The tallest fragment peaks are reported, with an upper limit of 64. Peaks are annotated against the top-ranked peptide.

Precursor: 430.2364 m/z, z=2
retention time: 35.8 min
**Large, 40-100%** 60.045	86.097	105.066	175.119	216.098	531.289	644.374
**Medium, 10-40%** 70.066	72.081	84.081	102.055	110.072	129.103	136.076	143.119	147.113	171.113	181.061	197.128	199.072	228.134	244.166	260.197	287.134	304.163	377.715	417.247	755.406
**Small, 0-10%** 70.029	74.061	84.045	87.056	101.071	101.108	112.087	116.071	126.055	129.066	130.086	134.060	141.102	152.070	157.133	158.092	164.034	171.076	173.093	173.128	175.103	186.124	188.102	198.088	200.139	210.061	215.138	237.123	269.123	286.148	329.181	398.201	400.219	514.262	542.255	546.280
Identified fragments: 175.12 y1; 304.16 y2; 417.25 y3; 531.29 y4; 644.37 y5; 216.10 b2; 329.18 b3; 158.09 y1-17; 286.15 y2-18; 287.13 y2-17; 400.22 y3-17; 514.26 y4-17; 755.41 y6-17; 377.72 y6-18^2; 198.09 b2-18; 199.07 b2-17; 60.05 a1; 188.10 a2; 200.14 internal LN-28; 228.13 internal LN; 84.05 immonium E-18; 86.10 immonium L/I; 87.06 immonium N; 101.07 immonium Q; 102.06 immonium E; 112.09 immonium R-17
Plausible peptides:
1. SQLNIER, high
Monoisotopic mass: 858.4559 Da | Error: +2.7 ppm | Matched intensity: 55% | Backbone bonds with an ion: 5 of 6 | Measured neutral mass: 858.458 Da | Residues the ladder does not order: S1-Q2

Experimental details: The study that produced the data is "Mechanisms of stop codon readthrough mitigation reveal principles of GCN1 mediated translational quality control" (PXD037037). Organisms in this study: Caenorhabditis elegans and Homo sapiens. The protease used was trypsin. Setup: Q Exactive HF, HCD.